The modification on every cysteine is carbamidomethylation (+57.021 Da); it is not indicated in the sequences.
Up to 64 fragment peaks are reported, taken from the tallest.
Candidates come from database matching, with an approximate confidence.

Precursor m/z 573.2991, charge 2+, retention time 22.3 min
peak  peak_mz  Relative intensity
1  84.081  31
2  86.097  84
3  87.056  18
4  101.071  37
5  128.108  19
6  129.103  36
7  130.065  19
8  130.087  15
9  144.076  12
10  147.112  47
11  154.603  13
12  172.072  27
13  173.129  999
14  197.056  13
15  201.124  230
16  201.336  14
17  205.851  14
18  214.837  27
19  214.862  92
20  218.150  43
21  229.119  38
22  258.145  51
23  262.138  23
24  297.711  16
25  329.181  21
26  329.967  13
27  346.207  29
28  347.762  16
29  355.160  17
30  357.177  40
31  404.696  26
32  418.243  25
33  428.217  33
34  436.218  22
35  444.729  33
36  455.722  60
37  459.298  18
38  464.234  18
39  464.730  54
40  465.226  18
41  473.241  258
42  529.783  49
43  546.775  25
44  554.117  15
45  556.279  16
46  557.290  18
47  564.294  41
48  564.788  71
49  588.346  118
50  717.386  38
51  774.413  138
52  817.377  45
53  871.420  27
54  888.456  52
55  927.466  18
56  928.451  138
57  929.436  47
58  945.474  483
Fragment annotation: a2 = 173.129; y9 = 945.474; y9++ = 473.241; b2 = 201.124; y7 = 774.413; y9-NH3 = 928.451; y5 = 588.346; imm L/I = 86.097; parent-NH3++ = 564.788; y9-NH3++ = 464.730; y8 = 888.456; b3 = 258.145; y10++ = 529.783; y1 = 147.112; parent-H2O++ = 564.294; internal GEGL = 357.177; y6 = 717.386; y1-H2O = 129.103; y8++ = 444.729; imm K-NH3 = 84.081; internal GN = 172.072; y8-NH3 = 871.420; y3 = 418.243; y2 = 262.138; y8-NH3++ = 436.218; y9-H2O++ = 464.234; imm N = 87.056; y9-H2O = 927.466; b4-NH3 = 355.160; y1-NH3 = 130.087; internal GN-CO = 144.076
Sequence: SIGNGEGLRDK (confidence 0.99)
Mods: none; Chemical formula: C46H80N16O18; Calculated monoisotopic mass: 1144.5836 Da; Explained intensity: 81%

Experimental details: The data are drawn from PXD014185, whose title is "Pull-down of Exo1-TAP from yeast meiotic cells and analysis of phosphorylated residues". The sample was prepared from Saccharomyces cerevisiae. Proteins were digested with trypsin. Spectra were acquired by HCD fragmentation; the instrument was Q Exactive HF-X.